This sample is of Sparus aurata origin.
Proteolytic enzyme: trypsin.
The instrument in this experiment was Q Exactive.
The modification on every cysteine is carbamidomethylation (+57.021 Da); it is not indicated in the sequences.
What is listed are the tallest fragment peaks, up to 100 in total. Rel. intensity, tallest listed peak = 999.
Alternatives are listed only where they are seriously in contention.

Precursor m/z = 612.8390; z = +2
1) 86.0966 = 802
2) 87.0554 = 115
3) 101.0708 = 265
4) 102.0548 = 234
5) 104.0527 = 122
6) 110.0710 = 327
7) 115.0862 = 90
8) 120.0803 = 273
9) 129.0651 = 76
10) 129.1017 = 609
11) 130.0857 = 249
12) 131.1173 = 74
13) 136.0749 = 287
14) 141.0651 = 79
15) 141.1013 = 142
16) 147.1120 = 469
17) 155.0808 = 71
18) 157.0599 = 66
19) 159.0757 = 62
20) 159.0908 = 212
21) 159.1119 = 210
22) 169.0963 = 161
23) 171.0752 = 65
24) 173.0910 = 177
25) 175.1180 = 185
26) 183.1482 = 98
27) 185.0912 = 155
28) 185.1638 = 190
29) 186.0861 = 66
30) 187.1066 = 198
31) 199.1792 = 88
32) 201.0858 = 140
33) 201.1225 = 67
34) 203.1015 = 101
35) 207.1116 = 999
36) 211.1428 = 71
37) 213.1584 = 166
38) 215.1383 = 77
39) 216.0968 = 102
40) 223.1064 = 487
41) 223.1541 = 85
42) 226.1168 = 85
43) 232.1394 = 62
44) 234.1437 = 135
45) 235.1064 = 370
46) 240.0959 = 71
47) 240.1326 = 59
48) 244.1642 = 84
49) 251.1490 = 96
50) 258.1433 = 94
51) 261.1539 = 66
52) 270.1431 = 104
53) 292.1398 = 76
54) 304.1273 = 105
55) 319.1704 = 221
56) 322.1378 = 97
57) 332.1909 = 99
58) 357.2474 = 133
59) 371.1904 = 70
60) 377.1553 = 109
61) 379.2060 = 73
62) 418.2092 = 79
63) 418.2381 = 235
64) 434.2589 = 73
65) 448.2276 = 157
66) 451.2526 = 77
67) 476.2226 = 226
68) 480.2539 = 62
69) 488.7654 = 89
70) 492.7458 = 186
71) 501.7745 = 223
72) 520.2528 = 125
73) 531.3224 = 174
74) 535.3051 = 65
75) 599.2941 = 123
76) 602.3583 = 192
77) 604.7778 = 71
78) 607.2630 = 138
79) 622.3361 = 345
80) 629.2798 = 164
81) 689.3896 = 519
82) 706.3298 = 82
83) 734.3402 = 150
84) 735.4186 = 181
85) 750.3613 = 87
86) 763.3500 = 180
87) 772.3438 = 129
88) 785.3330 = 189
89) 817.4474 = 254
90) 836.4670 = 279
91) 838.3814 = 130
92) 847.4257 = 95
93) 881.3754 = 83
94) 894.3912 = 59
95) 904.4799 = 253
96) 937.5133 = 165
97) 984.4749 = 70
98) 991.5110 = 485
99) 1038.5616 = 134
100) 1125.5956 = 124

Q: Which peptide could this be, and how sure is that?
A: VSTTTLSTSLSK 0.99

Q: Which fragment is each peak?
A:
m/z 86.0966: L/I immonium
m/z 129.1017: y1-H2O
m/z 130.0857: y1-NH3
m/z 147.1120: y1
m/z 159.1119: a2
m/z 169.0963: b2-H2O
m/z 187.1066: b2
m/z 234.1437: y2
m/z 270.1431: b3-H2O
m/z 371.1904: b4-H2O
m/z 434.2589: y4
m/z 535.3051: y5
m/z 622.3361: y6
m/z 735.4186: y7
m/z 836.4670: y8
m/z 937.5133: y9
m/z 1038.5616: y10
m/z 1125.5956: y11

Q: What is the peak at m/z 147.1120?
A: m/z 147.1120: y1, the last residue (K), charge 1+.

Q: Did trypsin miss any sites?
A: Zero missed sites.

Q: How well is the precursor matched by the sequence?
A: The calculated m/z comes out at 612.8377, for an error of +2.1 ppm.

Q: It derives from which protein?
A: Cingulin like 1 (CGNL1, A0A671YK15), residues 522 to 533.